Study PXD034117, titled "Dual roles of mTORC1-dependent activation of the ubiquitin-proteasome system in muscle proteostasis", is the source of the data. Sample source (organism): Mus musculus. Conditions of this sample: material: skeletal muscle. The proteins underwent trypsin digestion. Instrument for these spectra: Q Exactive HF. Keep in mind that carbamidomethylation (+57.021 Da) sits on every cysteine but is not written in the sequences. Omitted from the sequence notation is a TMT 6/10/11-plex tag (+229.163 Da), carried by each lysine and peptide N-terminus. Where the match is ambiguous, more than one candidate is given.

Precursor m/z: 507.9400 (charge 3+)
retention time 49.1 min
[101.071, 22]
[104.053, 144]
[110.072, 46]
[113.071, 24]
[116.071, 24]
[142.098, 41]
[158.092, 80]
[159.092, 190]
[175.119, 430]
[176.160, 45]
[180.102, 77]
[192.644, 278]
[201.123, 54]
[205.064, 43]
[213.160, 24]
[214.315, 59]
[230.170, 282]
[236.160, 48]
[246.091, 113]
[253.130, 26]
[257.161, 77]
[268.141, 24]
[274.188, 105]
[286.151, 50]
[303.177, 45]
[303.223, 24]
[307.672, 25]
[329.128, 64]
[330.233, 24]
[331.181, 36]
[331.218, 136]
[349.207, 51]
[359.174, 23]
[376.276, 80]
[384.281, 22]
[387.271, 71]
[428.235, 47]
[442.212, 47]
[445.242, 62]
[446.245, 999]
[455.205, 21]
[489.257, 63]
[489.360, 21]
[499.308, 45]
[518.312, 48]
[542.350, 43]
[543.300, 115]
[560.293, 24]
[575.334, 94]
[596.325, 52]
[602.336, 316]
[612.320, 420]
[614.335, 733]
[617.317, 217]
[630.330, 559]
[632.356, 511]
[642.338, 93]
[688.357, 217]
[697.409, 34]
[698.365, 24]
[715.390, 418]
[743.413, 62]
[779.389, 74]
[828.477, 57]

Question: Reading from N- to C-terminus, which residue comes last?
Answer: It is arginine (R).

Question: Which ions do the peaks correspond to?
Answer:
- 175.119: y1
- 274.188: y2
- 387.271: y3
- 518.312: y4
- 575.334: y5
- 632.356: y6
- 779.389: y7
- 331.218: b1
- 446.245: b2
- 543.300: b3
- 630.330: b4
- 743.413: b5
- 158.092: y1-NH3
- 257.161: y2-NH3
- 715.390: y7-CH4SO
- 828.477: y8-CH4SO
- 428.235: b2-H2O
- 612.320: b4-H2O
- 303.223: a1
- 602.336: a4
- 201.123: SI internal
- 205.064: M[+15.9949]G internal
- 213.160: IV internal
- 246.091: GGM internal
- 359.174: GGMI internal
- 104.053: immonium M
- 230.170: cleaved tag

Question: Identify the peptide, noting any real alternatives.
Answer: TDPSIM[+15.9949]GGMIVR
Chance of being right: 99%

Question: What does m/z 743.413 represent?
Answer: The ion observed at m/z 743.413 is b5. It represents the first 5 residues (TDPSI), charge 1+.